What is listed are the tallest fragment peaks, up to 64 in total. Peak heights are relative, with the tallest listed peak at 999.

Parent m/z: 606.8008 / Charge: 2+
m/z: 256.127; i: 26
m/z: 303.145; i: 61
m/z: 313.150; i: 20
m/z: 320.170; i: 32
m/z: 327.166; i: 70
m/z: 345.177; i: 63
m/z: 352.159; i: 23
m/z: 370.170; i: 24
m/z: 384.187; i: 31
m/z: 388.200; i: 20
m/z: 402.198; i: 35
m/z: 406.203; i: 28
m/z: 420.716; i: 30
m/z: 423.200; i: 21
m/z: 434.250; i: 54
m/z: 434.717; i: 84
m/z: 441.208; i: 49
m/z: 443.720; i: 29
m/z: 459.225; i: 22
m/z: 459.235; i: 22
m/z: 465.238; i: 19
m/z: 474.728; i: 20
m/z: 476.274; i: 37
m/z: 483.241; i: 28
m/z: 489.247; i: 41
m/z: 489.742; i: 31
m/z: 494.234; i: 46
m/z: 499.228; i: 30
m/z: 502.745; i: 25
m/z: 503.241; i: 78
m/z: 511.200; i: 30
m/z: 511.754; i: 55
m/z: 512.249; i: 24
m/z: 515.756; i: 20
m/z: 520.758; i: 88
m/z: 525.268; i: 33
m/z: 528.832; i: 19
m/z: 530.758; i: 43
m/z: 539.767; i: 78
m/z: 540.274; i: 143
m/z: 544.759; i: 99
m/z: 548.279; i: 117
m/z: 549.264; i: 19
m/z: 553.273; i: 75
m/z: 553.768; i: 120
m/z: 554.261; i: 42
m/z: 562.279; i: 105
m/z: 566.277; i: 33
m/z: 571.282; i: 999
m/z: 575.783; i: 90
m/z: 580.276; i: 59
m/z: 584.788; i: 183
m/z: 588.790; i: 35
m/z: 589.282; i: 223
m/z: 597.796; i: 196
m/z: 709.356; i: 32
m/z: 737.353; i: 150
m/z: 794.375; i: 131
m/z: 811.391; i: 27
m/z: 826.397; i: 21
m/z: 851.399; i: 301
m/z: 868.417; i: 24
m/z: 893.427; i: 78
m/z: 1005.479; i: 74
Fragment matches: {"y4": 345.177, "y5": 402.198, "y6": 459.225, "y9": 893.427, "y10++": 525.268, "b2": 320.170, "b3": 476.274, "b6": 811.391, "b6++": 406.203, "b7": 868.417, "b7++": 434.717, "b8++": 483.241, "b9++": 511.754, "b10++": 562.279, "y4-H2O": 327.166, "y5-H2O": 384.187, "y6-H2O": 441.208, "b2-NH3": 303.145, "b5-NH3": 737.353, "b6-NH3": 794.375, "b7-NH3": 851.399, "b8-NH3++": 474.728, "b9-NH3": 1005.479, "b9-H2O++": 502.745, "b9-NH3++": 503.241, "b10-H2O++": 553.273, "b10-NH3++": 553.768, "prec-H2O++": 597.796, "int PGT": 256.127, "int GPGT": 313.150}
Proposed sequence: YRRMFGGPGTA
Estimated probability: 99%
Theoretical neutral mass: 1211.5870 Da; Precursor mass error: +0.1 ppm; Share of listed intensity explained: 43%; Backbone bonds with an ion: 9 of 10; Protein match: Vimentin (VIM, P08670); Position in protein: 11-21; Protein's organism: Homo sapiens; Stretches of unproven order: M4-F5

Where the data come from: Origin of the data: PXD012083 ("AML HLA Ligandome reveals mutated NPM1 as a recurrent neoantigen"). The biological material was derived from Homo sapiens. Conditions of this sample: material: peripheral blood mononuclear cells; clinical group: acute myeloid leukemia; extract: HLA-bound peptides (immunoprecipitation). These are peptides measured without any protease digest. The fragments were produced by CID.